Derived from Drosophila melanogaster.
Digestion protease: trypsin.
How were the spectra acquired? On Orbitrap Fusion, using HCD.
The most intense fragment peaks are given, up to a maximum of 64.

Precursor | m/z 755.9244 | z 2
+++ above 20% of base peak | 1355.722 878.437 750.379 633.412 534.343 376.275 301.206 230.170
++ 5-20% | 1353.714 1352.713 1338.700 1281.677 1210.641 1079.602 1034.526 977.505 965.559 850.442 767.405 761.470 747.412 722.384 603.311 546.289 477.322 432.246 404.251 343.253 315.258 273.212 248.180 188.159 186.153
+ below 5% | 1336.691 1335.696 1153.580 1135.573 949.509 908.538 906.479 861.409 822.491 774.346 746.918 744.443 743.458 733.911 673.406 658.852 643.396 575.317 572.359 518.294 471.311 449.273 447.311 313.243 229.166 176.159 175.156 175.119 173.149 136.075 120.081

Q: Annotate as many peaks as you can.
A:
y1: 376.275
y2: 477.322
y3: 534.343
y4: 633.412
y5: 761.470
y6: 908.538
y7: 965.559
y8: 1079.602
y9: 1210.641
b1: 301.206
b2: 432.246
b3: 546.289
b4: 603.311
b5: 750.379
b6: 878.437
b7: 977.505
b8: 1034.526
b9: 1135.573
y5-H2O: 743.458
y5-NH3: 744.443
b6-NH3: 861.409
a1: 273.212
a2: 404.251
a3: 518.294
a4: 575.317
a5: 722.384
a6: 850.442
a7: 949.509
precursor-H2O++: 746.918
precursor-NH3++: 747.412
imm. F: 120.081
cleaved tag: 230.170

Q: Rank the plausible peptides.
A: [TMT6plex]-AMNGFQVGTK[TMT6plex] (0.99)